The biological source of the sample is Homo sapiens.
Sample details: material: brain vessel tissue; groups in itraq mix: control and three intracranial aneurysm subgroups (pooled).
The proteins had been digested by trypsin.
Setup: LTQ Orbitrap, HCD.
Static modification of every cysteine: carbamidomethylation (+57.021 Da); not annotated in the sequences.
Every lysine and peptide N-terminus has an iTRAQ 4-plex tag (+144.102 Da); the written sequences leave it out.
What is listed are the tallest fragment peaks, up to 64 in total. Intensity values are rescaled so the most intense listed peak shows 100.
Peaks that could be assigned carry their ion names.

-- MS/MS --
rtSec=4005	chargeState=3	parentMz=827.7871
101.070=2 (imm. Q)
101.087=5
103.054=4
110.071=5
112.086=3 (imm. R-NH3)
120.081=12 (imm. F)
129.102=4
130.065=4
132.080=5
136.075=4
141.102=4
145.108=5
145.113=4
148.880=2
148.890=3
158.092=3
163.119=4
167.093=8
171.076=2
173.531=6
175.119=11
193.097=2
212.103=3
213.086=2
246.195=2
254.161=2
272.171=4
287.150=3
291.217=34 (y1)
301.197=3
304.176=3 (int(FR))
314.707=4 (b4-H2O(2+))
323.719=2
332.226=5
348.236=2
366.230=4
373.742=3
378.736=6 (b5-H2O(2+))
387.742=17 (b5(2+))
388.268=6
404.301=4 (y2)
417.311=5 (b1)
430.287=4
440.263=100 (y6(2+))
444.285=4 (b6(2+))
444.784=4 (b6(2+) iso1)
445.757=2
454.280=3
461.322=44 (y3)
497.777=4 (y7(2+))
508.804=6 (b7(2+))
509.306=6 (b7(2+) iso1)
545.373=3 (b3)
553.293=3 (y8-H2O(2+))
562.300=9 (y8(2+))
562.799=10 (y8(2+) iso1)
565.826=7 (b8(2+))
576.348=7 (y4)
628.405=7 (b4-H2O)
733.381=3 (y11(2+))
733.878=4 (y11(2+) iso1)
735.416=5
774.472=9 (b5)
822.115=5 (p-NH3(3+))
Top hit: KAGTQIENIDEDFRDGLK
Confidence: very high
Modified residues: only the fixed ones; Molecular formula: C99[13C]9H177N28[15N]3O35; Monoisotopic mass: 2480.3236 Da; Precursor error: +6.4 ppm; Explained intensity: 70%; Bonds covered: 13 of 17; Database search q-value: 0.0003; Protein match: Alpha-actinin-4 (ACTN4, O43707); Residues: 66-83; Organism: Homo sapiens